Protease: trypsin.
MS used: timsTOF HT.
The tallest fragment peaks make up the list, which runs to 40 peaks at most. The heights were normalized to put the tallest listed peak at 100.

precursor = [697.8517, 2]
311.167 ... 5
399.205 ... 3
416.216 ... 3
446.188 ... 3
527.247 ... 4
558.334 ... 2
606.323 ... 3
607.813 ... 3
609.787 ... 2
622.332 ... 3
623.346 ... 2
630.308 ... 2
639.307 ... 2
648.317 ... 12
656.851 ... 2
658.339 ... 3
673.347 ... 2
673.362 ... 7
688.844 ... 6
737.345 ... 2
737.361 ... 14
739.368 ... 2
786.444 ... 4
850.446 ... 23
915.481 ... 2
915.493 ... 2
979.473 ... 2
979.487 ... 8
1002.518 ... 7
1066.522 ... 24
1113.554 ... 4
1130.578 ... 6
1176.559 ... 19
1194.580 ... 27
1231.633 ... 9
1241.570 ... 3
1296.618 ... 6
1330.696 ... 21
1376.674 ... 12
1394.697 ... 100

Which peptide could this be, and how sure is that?
VTQSEIDM(+15.99)ATKR, probability 99%

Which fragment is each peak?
[(622.332, "y5"), (737.361, "y6 +D"), (850.446, "y7 +I"), (979.487, "y8 +E"), (1066.522, "y9 +S"), (1194.580, "y10 +Q"), (648.317, "y11(2+) +T"), (416.216, "b4"), (658.339, "b6 +EI"), (558.334, "y5-CH4SO"), (673.362, "y6-CH4SO"), (786.444, "y7-CH4SO"), (915.493, "y8-CH4SO"), (1002.518, "y9-CH4SO"), (1130.578, "y10-CH4SO"), (1176.559, "y10-H2O"), (1231.633, "y11-CH4SO"), (639.307, "y11-H2O(2+)"), (311.167, "b3-H2O"), (527.247, "b5-H2O"), (688.844, "parent-H2O(2+)"), (1394.697, "parent"), (446.188, "int(TQSE)")]

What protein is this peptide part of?
Periplasmic beta-glucosidase (bglX, A0A3M7L6Z4), residues 344 to 355.